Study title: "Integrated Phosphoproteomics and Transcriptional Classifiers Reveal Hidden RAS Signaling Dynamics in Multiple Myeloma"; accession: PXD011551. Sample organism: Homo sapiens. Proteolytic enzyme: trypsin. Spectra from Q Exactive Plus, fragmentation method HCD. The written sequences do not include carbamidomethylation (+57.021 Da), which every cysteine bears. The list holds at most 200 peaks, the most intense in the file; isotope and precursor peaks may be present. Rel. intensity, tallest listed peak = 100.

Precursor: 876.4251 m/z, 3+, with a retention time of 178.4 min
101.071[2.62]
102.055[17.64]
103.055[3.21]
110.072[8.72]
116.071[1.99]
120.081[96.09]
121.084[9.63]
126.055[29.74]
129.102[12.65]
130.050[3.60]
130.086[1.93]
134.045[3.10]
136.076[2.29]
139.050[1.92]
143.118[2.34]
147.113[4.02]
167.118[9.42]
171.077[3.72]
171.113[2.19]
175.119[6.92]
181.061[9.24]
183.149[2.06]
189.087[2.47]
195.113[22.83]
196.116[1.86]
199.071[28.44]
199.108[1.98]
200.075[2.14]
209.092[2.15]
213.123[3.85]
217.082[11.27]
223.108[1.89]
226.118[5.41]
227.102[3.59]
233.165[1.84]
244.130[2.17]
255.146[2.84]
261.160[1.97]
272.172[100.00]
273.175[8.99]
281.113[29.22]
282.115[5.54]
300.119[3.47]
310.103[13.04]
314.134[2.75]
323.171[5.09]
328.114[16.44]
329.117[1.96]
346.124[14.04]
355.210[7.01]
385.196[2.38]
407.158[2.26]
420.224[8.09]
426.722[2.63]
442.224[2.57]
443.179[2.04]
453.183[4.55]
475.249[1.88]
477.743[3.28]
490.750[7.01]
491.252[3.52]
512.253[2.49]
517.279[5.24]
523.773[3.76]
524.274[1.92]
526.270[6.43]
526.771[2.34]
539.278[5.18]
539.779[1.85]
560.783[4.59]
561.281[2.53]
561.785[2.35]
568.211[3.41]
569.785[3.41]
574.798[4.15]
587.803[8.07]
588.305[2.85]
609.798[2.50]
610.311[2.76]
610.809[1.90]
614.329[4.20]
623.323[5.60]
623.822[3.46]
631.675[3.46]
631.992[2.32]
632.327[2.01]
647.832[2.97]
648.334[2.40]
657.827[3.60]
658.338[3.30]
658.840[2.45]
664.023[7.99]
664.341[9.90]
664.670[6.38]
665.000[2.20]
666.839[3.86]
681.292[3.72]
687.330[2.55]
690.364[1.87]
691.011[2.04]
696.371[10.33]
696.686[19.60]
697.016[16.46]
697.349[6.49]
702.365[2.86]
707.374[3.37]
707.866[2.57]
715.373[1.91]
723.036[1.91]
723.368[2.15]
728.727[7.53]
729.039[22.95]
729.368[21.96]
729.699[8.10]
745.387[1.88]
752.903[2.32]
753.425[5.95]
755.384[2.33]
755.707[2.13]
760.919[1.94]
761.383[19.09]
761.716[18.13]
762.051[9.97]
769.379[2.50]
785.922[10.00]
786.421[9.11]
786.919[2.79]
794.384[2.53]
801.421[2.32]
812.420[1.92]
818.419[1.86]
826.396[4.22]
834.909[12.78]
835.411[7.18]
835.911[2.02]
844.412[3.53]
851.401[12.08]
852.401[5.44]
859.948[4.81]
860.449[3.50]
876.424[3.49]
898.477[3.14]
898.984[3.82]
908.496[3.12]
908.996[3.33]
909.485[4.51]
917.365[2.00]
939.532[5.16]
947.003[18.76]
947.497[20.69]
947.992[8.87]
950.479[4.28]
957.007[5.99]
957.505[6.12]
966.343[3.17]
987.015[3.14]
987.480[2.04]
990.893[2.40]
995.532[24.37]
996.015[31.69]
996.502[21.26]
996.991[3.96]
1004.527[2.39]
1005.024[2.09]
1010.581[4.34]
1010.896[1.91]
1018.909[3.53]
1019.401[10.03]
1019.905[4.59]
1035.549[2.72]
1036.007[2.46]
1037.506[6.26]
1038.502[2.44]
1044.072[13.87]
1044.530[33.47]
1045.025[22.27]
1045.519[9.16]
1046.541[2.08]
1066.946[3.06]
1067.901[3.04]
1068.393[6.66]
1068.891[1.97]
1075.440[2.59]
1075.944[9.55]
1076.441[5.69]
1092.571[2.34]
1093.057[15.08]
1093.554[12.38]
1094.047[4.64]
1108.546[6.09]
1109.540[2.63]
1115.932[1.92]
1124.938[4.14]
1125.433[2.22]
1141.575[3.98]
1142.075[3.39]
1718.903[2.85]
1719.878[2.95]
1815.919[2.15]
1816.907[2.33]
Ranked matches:
* (ac)-SSEPPPPPQPPTHQASVGLLDT(ph)PR - 99%
Modified residues: acetylation on the N-terminus and phosphorylation on T22 | Elemental formula: C112H176N31O40P | Calculated mass: 2626.2428 Da | Mass error: +4.0 ppm | Explained intensity: 49% | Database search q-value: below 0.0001 | Taxon: Homo sapiens | Measured neutral mass: 2626.253 Da | Residues the ladder does not order: P6-Q9, P10-T12, H13-Q14
Interpreted peaks: 101.071: Q immonium; 102.055: a1; 110.072: H immonium; 130.050: b1; 143.118: int(GL-CO); 167.118: int(PP-CO); 171.113: int(GL); 175.119: y1; 189.087: a2; 195.113: int(PP); 196.116: int(PP) isotope; 199.071: b2-H2O; 199.108: int(PT); 200.075: b2-H2O isotope; 209.092: int(EP-H2O); 217.082: b2; 226.118: int(PQ); 227.102: int(EP); 244.130: int(SVG); 255.146: y2-NH3; 272.172: y2; 273.175: y2 isotope; 314.134: int(SEP); 323.171: int(PPQ); 328.114: b3-H2O; 329.117: b3-H2O isotope; 346.124: b3; 355.210: y3-H3PO4; 420.224: int(PPPQ); 443.179: b4; 453.183: y3; 517.279: int(PPPPQ); 561.281: int(PPTHQ); 568.211: y4; 609.798: y11-H2O++; 614.329: int(PPPPPQ); 681.292: y5; 687.330: y12++; 753.425: y7-H3PO4; 761.383: y21+++; 761.716: y21+++ isotope; 762.051: y21+++ 2nd isotope; 785.922: y15-H3PO4++; 786.421: y15-H3PO4++ isotope; 786.919: y15-H3PO4++ 2nd isotope; 794.384: y6; 826.396: y15-NH3++; 834.909: y15++; 835.411: y15++ isotope; 835.911: y15++ 2nd isotope; 851.401: y7; 852.401: y7 isotope; 876.424: precursor+++; 898.477: y17-H3PO4++; 898.984: y17-H3PO4++ isotope; 939.532: y9-H3PO4; 947.003: y18-H3PO4++; 947.497: y18-H3PO4++ isotope; 947.992: y18-H3PO4++ 2nd isotope; 950.479: y8; 987.480: y18-NH3++; 995.532: y19-H3PO4++; 1010.581: y10-H3PO4; 1036.007: y19-NH3++; 1037.506: y9; 1038.502: y9 isotope; 1044.072: y20-H3PO4++; 1044.530: y19++; 1045.025: y19++ isotope; 1045.519: y19++ 2nd isotope; 1092.571: y21-H3PO4++; 1093.057: y20++; 1093.554: y20++ isotope; 1094.047: y20++ 2nd isotope; 1108.546: y10; 1109.540: y10 isotope; 1141.575: y21++; 1142.075: y21++ isotope